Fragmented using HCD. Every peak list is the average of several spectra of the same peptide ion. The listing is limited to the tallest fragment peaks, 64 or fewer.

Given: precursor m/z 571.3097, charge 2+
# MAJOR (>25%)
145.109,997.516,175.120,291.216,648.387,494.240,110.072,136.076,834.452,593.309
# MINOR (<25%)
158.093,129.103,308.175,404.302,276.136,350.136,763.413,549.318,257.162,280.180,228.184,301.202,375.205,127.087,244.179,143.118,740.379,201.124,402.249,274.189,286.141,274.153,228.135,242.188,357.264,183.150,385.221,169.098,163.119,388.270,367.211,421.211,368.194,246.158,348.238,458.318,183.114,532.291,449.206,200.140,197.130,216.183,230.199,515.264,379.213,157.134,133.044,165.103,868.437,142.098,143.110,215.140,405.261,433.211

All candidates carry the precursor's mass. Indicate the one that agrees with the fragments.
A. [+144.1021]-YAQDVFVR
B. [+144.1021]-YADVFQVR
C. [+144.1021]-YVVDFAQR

B fits best.

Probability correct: 99%
Ions assigned: 145.109 [whole tag], 175.120 [y1+], 648.387 [y5+], 494.240 [b3+], 136.076 [imm. Y], 834.452 [y7+], 593.309 [b4+], 158.093 [y1-NH3+], 308.175 [b1+], 276.136 [int(FQ)], 763.413 [y6+], 549.318 [y4+], 257.162 [y2-NH3+], 280.180 [a1+], 375.205 [int(VFQ)], 740.379 [b5+], 402.249 [y3+], 274.189 [y2+], 286.141 [int(ADV)], 228.135 [int(QV)], 385.221 [y3-NH3+], 532.291 [y4-NH3+], 200.140 [int(QV-CO)], 379.213 [b2+], 868.437 [b6+], 433.211 [int(ADVF)]